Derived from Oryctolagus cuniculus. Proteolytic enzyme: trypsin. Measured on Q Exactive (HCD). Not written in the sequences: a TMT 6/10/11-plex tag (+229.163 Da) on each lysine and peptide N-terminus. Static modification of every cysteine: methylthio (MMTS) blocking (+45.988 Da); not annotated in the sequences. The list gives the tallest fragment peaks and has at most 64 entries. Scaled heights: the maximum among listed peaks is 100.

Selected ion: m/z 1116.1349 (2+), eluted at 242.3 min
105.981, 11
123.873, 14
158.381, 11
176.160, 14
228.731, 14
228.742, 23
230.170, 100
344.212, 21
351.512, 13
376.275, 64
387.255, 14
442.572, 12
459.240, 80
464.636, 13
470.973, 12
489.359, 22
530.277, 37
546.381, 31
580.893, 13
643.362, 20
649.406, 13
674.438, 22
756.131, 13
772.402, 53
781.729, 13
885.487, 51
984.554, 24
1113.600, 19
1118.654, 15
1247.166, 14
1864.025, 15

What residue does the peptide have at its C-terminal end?
Lysine, symbol K.

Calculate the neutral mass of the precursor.
2230.255 Da; that is (m/z − 1.00728) times 2.

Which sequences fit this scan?
1. NDALELVEETTLQGLK | near certain

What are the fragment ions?
376.275 = y1 +K | 489.359 = y2 +L | 546.381 = y3 +G | 674.438 = y4 +Q | 1118.654 = y8 | 344.212 = b1 +N | 459.240 = b2 +D | 530.277 = b3 +A | 643.362 = b4 +L | 772.402 = b5 +E | 885.487 = b6 +L | 984.554 = b7 +V | 1113.600 = b8 +E | 230.170 = intact tag

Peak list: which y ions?
y1, y2, y3, y4 and y8.

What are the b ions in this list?
b1, b2, b3, b4, b5, b6, b7 and b8.

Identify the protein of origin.
Very long-chain specific acyl-CoA dehydrogenase, mitochondrial (ACADVL, G1SS41), residues 121 to 136.